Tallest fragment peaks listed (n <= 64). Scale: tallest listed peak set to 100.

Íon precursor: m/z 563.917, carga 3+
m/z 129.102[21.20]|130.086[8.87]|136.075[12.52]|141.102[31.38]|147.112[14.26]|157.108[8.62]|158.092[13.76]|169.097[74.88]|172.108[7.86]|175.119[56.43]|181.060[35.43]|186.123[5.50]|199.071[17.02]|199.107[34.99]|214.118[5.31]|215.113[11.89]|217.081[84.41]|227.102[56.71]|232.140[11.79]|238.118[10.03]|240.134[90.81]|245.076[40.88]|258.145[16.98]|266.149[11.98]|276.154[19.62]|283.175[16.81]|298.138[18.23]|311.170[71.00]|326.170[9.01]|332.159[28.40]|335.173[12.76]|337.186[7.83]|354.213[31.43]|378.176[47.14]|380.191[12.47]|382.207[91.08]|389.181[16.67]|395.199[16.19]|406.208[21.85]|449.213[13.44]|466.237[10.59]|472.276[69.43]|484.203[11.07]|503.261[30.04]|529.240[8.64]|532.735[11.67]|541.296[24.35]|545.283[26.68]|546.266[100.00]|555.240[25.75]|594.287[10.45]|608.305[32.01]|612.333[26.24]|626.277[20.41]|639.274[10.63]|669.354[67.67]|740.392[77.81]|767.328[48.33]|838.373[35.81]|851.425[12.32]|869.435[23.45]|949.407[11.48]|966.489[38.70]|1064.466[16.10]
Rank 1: DEPAAAAPEAGAS[Phospho]PVEK [firm, 99%]
Mods: phosphorylation on S13 | Molecular formula: C68H109N18O30P | Monoisotopic mass: 1688.7295 Da | Matched intensity: 54% | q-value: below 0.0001 | Order not shown by the fragments: D1-E2, P3-A5, P8-E9, G11-A12, P14-V15
Peak identities: y1-H2O at 129.102 | y1-NH3 at 130.086 | y1 at 147.112 | int(AAA) at 214.118 | a2 at 217.081 | int(PAA) at 240.134 | b2 at 245.076 | y2-H2O at 258.145 | y2 at 276.154 | int(EPA) at 298.138 | int(PAAA) at 311.170 | int(PVE) at 326.170 | int(PAAAA) at 382.207 | y4 at 472.276 | b5 at 484.203 | y10^2 at 532.735 | y5-H3PO4 at 541.296 | b6 at 555.240 | y6-H3PO4 at 612.333 | b7 at 626.277 | y5 at 639.274 | y7-H3PO4 at 669.354 | y8-H3PO4 at 740.392 | y7 at 767.328 | y8 at 838.373 | y9-H3PO4 at 869.435 | y9-H2O at 949.407 | y10-H3PO4 at 966.489 | y10 at 1064.466

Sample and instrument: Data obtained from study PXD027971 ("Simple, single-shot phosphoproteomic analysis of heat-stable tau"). The study's record names Macaca mulatta and Rattus norvegicus. Sample conditions: material: dorsolateral prefrontal cortex; time: 19.5 years of age; age group: aged, low tau phosphorylation; extract: heat-stable fraction, TiO2 phosphopeptide enrichment. The proteins had been digested by trypsin. The instrument in this experiment was Q Exactive.